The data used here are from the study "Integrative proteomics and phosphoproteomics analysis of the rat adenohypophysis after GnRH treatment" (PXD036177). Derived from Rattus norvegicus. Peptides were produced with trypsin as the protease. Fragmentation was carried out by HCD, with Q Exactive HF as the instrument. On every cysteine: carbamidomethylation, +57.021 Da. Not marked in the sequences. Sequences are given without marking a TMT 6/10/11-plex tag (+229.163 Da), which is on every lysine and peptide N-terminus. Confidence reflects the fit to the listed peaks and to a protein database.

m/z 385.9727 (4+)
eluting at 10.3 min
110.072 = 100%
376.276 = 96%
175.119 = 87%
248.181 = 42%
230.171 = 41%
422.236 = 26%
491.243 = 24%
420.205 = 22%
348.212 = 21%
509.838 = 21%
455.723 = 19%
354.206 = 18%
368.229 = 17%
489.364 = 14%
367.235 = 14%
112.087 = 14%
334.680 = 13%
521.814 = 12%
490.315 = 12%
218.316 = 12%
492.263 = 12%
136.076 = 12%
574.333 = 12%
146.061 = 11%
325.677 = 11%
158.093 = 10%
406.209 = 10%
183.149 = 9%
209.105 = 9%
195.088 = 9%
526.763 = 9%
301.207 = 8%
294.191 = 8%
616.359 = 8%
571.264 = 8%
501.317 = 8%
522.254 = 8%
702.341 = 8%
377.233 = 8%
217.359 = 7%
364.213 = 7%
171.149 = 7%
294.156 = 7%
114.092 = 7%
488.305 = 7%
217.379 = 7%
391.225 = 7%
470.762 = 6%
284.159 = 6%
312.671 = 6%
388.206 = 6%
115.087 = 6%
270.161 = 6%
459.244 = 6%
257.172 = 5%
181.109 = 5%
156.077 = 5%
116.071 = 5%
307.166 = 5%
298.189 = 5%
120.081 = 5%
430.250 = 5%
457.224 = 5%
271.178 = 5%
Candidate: TM(ox)SHHAAALK
How sure: confident
Error: +1.3 ppm
Matched intensity: 35%
Backbone bonds with an ion: 6 of 9
Source protein: Dual E2 ubiquitin-conjugating enzyme/E3 ubiquitin-protein ligase BIRC6 (Birc6, A0A0G2JZ53)
Residues: 4881-4890
Precursor neutral mass: 1539.862 Da
What each peak is: imm(H) = 110.072, y1+ = 376.276, cleaved tag = 230.171, b7++ = 491.243, b5++ = 420.205, b6++ = 455.723, y2+ = 489.364, b8++ = 526.763, b4+ = 702.341